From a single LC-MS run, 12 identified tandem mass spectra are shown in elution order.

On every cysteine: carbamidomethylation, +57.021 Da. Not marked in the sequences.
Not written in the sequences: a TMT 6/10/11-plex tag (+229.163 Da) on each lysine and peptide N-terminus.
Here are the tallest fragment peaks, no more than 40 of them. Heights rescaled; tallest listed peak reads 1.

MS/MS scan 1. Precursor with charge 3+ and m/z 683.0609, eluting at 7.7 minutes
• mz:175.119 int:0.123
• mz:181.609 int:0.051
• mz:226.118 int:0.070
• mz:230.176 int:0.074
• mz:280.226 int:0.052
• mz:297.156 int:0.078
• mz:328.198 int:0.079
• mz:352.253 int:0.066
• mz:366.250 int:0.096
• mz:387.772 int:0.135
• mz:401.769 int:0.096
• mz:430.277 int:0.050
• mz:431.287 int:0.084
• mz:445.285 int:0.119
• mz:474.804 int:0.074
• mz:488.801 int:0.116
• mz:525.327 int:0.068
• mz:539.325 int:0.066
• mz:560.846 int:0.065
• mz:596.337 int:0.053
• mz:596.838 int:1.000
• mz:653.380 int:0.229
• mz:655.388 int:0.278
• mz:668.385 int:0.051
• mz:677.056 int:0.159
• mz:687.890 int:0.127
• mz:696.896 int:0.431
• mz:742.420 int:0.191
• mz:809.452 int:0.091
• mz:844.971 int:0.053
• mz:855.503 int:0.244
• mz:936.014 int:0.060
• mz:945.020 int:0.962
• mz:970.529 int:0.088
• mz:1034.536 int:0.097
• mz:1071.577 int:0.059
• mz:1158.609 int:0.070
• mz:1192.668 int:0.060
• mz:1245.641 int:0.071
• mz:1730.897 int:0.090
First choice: KGSASSTDLSPQAIAR 0.99
PTMs: only the fixed ones
Explained intensity: 67%
Peaks accounted for:
175.119	y1
226.118	internal PQ
297.156	internal PQA
328.198	y6++
366.250	b3++
401.769	b4++
430.277	y4
445.285	b5++
488.801	b6++
539.325	b7++
596.838	b8++
653.380	b9++
655.388	y6
677.056	parent-H2O+++
687.890	b10-H2O++
696.896	b10++
742.420	y7
809.452	b12++
844.971	b13++
855.503	y8
970.529	y9
1071.577	y10
1158.609	y11
1192.668	b8
1245.641	y12

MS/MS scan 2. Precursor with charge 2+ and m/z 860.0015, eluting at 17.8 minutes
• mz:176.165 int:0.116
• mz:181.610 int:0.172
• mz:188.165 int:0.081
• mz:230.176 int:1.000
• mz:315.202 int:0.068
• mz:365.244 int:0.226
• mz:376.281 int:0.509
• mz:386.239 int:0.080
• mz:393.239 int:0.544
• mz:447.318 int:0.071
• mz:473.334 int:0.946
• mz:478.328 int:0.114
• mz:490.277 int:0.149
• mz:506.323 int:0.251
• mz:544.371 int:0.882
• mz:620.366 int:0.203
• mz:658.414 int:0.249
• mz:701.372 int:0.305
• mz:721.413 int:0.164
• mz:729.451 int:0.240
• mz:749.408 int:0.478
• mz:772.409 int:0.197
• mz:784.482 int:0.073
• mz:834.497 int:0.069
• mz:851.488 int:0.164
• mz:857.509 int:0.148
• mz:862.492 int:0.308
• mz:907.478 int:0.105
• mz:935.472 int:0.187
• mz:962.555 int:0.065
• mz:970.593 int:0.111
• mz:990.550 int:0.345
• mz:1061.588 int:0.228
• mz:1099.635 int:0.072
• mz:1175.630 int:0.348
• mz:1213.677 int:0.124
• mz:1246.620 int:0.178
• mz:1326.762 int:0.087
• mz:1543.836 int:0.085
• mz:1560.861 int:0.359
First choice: YINELQANPAK 0.99
PTMs: only the fixed ones
Explained intensity: 59%
Peaks accounted for:
365.244	a1
376.281	y1
393.239	b1
447.318	y2
478.328	a2
506.323	b2
544.371	y3
620.366	b3
658.414	y4
721.413	a4
729.451	y5
749.408	b4
834.497	a5
851.488	parent-NH3++
857.509	y6
862.492	b5
962.555	a6
970.593	y7
990.550	b6
1061.588	b7
1099.635	y8
1175.630	b8
1213.677	y9
1326.762	y10

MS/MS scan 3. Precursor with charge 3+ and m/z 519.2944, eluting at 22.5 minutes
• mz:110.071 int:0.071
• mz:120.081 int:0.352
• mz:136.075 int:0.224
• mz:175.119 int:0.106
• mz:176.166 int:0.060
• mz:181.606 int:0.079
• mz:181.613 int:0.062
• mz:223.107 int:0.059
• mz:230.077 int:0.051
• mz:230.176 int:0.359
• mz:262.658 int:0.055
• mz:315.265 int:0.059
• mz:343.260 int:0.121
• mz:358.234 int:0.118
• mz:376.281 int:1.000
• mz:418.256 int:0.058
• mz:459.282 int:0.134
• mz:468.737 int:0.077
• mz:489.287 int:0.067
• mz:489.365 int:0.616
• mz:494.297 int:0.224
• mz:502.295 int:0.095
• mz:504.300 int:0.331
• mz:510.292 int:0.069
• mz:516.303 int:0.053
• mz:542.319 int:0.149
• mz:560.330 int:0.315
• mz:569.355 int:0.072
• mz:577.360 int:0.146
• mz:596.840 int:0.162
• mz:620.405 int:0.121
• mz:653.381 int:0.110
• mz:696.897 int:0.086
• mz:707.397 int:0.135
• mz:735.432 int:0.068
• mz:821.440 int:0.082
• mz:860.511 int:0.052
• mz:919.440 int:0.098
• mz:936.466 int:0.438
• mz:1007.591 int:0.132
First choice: QTTFNDMIK 0.99
PTMs: only the fixed ones
Explained intensity: 55%
Peaks accounted for:
120.081	imm(F)
230.077	internal ND
358.234	b1
376.281	y1
459.282	b2
489.365	y2
542.319	b3-H2O
560.330	b3
620.405	y3
707.397	b4
735.432	y4
821.440	b5
919.440	b6-NH3
936.466	b6

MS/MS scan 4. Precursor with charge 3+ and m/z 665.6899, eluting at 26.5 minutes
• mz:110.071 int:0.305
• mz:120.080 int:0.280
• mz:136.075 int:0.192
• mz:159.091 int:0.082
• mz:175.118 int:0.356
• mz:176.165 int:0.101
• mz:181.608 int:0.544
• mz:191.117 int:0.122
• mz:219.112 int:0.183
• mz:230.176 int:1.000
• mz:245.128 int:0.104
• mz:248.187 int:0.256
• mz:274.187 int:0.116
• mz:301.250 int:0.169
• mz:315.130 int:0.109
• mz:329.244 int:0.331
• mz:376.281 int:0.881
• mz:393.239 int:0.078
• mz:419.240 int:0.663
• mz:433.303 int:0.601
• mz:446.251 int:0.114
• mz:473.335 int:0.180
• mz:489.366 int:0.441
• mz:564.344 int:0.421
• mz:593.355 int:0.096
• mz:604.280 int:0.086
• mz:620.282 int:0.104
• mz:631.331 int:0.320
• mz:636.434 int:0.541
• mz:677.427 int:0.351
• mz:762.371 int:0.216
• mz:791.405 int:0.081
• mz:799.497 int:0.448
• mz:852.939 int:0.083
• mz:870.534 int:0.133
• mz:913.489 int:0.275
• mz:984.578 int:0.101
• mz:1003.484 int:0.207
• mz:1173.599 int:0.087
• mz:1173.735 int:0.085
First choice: TDGQMTNNNLLMGK 0.99
PTMs: only the fixed ones
Explained intensity: 27%
Peaks accounted for:
376.281	y1
433.303	y2
446.251	b2
564.344	y3
631.331	b4
677.427	y4
762.371	b5

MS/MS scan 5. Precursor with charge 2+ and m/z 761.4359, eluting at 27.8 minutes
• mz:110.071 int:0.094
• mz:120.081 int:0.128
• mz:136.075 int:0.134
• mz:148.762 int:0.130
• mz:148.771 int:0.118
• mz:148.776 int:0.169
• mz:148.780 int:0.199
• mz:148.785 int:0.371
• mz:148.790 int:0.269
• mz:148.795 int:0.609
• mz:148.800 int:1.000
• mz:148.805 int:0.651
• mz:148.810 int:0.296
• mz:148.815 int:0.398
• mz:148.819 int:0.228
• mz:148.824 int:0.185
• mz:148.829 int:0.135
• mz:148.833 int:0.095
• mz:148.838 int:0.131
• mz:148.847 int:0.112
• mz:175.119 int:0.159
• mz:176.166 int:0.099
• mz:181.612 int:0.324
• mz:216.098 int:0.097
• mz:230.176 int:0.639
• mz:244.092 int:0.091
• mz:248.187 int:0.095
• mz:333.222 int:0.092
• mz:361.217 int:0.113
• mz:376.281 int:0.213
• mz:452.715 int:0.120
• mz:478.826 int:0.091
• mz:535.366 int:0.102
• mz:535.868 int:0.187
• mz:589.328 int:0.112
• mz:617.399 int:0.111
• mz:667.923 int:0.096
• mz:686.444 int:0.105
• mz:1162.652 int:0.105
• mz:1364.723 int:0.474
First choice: MVEVNACLK 0.90
PTMs: only the fixed ones
Explained intensity: 6%
Peaks accounted for:
333.222	a1
361.217	b1
376.281	y1
589.328	b3

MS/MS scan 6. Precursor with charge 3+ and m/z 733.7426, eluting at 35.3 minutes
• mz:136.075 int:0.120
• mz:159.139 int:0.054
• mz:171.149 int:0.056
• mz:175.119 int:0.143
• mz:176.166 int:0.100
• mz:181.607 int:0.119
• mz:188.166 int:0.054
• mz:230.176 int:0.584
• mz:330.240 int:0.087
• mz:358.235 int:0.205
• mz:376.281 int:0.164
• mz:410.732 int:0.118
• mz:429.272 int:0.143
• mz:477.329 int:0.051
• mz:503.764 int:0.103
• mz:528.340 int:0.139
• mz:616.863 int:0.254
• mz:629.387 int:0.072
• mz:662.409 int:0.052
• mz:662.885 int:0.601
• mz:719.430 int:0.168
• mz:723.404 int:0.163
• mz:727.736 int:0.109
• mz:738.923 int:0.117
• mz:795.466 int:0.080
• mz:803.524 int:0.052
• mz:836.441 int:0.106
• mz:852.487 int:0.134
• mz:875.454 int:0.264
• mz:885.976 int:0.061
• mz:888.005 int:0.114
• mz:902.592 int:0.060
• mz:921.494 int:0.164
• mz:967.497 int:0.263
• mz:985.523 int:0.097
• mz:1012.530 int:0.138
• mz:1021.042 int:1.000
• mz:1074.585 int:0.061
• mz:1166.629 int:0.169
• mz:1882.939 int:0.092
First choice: QAVTMDKPFLNAYSR 0.99
PTMs: only the fixed ones
Explained intensity: 48%
Peaks accounted for:
136.075	imm(Y)
175.119	y1
330.240	a1
358.235	b1
429.272	b2
528.340	b3
616.863	b7++
629.387	b4
662.885	y9++
727.736	parent-H2O+++
738.923	b9++
795.466	b10++
836.441	y12++
852.487	b11++
875.454	b6
885.976	y13++
888.005	b12++
921.494	y14++
967.497	y8

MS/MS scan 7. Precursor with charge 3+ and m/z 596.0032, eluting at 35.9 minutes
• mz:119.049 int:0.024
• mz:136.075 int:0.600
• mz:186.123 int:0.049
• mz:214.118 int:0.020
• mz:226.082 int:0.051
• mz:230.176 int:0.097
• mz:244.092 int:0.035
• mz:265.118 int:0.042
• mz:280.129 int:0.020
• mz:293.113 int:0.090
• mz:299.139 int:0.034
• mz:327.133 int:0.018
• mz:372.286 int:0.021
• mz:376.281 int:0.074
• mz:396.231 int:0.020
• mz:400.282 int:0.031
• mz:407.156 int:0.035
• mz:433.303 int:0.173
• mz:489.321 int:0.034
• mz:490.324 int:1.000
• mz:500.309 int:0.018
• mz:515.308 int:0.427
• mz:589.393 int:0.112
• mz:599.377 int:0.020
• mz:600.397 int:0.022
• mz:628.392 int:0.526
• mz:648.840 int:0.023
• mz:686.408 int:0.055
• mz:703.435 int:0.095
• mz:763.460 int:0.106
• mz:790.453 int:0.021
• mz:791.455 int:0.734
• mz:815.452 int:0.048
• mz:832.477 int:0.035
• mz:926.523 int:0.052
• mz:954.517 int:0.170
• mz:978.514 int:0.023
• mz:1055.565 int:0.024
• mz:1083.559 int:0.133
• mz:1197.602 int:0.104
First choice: GIDIYYENVGGK 0.99
PTMs: only the fixed ones
Explained intensity: 89%
Peaks accounted for:
136.075	imm(Y)
186.123	internal NV-CO
214.118	internal NV
244.092	internal EN
372.286	a2
376.281	y1
400.282	b2
433.303	y2
490.324	y3
515.308	b3
589.393	y4
600.397	a4
628.392	b4
686.408	y5-NH3
703.435	y5
763.460	a5
791.455	b5
815.452	y6-NH3
832.477	y6
926.523	a6
954.517	b6
978.514	y7-NH3
1055.565	a7
1083.559	b7
1197.602	b8

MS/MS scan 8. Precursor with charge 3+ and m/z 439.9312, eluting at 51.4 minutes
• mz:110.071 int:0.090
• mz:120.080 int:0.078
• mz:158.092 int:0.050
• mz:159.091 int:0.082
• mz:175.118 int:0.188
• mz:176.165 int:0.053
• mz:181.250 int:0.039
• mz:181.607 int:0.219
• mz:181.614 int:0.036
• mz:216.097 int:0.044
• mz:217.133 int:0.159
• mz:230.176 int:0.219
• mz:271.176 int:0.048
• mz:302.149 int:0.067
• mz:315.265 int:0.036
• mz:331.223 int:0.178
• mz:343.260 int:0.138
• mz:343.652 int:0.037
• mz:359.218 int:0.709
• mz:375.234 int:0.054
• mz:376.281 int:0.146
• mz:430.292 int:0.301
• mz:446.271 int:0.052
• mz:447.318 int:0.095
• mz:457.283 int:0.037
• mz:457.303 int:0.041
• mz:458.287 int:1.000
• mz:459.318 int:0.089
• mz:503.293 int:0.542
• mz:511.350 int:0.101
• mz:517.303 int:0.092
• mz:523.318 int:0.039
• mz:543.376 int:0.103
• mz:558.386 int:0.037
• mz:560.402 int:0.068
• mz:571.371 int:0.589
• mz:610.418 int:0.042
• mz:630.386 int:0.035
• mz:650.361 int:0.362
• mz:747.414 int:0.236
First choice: EVIPFGASLR 0.99
PTMs: only the fixed ones
Explained intensity: 37%
Peaks accounted for:
120.080	imm(F)
158.092	y1-NH3
175.118	y1
216.097	internal GAS
271.176	y2-NH3
302.149	internal PFG
375.234	y3
446.271	y4
457.283	internal VIPF
503.293	y5
543.376	a3
571.371	b3
650.361	y6
747.414	y7

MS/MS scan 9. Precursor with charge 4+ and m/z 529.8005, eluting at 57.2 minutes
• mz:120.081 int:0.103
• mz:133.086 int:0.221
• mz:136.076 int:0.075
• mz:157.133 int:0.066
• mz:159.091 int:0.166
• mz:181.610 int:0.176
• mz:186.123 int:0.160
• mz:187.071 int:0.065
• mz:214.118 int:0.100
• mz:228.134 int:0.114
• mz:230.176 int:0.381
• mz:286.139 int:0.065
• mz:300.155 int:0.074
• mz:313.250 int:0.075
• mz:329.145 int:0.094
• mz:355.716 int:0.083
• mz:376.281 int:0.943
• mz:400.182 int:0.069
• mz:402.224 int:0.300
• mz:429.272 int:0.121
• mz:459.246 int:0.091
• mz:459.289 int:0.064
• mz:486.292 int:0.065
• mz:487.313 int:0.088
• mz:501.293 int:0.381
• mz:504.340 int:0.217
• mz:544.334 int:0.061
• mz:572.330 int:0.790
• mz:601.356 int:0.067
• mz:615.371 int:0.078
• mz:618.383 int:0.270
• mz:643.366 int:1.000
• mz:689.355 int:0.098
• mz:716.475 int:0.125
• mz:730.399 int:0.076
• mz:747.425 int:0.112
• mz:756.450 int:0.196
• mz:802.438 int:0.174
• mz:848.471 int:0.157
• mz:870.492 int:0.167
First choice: GDVAALNVDALTENQK 0.99
PTMs: only the fixed ones
Explained intensity: 69%
Peaks accounted for:
186.123	internal NV-CO
187.071	internal DA
214.118	internal NV
228.134	internal LN
376.281	y1
402.224	b2
487.313	y2-NH3
501.293	b3
504.340	y2
544.334	a4
572.330	b4
601.356	y3-NH3
615.371	a5
618.383	y3
643.366	b5
730.399	y4-NH3
747.425	y4
756.450	b6
848.471	y5
870.492	b7

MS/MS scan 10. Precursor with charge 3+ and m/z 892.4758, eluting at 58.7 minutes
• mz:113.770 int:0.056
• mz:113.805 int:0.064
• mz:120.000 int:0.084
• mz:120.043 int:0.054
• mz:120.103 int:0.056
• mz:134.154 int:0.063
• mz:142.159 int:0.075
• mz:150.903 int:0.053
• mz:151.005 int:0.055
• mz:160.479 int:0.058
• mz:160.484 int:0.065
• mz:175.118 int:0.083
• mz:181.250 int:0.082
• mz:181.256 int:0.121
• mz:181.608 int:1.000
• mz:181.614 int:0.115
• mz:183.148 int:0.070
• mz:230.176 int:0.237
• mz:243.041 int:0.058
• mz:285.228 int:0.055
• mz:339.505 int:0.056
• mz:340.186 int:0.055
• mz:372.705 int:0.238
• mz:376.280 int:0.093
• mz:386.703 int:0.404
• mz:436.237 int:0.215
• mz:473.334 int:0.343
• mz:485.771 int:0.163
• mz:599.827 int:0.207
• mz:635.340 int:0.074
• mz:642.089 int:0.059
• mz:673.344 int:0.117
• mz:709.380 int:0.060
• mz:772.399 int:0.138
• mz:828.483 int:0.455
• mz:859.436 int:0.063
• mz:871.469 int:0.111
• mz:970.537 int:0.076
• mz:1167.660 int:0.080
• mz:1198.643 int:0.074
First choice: GQYGHVVIDM[+15.9949]YPLEPGSNPK 0.99
PTMs: oxidation on M10
Explained intensity: 46%
Peaks accounted for:
376.280	y1
386.703	b5++
436.237	b6++
473.334	y2
485.771	b7++
599.827	b9++
635.340	b4
673.344	b10++
772.399	b5
828.483	y6
871.469	b6
970.537	b7
1167.660	y9
1198.643	b9

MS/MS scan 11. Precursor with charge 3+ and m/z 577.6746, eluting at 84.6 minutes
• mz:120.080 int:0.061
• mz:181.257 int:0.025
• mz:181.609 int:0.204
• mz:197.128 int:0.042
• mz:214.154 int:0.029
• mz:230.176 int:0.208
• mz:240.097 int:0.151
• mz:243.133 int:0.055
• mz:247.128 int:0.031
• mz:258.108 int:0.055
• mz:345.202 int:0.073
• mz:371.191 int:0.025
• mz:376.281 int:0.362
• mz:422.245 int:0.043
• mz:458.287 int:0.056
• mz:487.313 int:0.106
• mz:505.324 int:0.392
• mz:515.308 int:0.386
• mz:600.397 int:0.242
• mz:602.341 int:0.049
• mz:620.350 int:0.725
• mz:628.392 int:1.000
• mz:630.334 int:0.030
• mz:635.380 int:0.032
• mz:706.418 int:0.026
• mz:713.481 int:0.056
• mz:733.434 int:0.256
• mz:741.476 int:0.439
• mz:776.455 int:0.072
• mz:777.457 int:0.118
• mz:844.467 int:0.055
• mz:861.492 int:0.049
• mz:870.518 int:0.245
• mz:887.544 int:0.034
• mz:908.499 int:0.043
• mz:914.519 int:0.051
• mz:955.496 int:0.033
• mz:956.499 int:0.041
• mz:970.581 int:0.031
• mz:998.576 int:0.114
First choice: DLGLIEQIDEK 0.99
PTMs: only the fixed ones
Explained intensity: 77%
Peaks accounted for:
345.202	b1
376.281	y1
422.245	y5-H2O++
458.287	b2
487.313	a3
505.324	y2
515.308	b3
600.397	a4
602.341	y3-H2O
620.350	y3
628.392	b4
713.481	a5
733.434	y4
741.476	b5
844.467	y5-NH3
861.492	y5
870.518	b6
970.581	a7
998.576	b7

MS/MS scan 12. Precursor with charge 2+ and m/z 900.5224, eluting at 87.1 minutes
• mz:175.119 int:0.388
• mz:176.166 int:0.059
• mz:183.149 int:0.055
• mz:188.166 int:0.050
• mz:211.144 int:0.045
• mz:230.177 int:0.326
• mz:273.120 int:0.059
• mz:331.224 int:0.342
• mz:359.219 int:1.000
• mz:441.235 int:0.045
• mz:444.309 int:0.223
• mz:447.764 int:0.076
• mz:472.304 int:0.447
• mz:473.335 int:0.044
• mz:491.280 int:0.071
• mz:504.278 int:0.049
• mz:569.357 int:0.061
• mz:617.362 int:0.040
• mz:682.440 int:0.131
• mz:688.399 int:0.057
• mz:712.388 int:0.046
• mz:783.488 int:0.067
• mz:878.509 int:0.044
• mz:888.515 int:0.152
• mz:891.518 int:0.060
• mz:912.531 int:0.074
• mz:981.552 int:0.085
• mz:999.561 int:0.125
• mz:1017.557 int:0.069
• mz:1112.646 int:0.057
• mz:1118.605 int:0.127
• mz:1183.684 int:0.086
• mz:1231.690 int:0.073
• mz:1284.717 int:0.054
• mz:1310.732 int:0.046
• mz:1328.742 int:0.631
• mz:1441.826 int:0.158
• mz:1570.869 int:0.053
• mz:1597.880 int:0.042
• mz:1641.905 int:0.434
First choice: ELPLTESLALTIDR 0.99
PTMs: only the fixed ones
Explained intensity: 45%
Peaks accounted for:
175.119	y1
183.149	internal LP-CO
211.144	internal LP
273.120	y2-NH3
441.235	internal PLTE
504.278	y4
569.357	b3
617.362	y5
682.440	b4
688.399	y6
783.488	b5
888.515	y8
891.518	parent-H2O++
912.531	b6
981.552	b7-H2O
999.561	b7
1017.557	y9
1112.646	b8
1118.605	y10
1183.684	b9
1231.690	y11
1310.732	y12-H2O
1328.742	y12
1441.826	y13

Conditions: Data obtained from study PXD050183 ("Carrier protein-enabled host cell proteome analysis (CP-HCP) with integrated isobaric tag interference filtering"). Taxonomy: Escherichia coli. Sample conditions: strain: DH5-alpha; material: cell lysate digest; medium: LB broth. The proteins were cleaved with trypsin. Instrument: Orbitrap Fusion, HCD.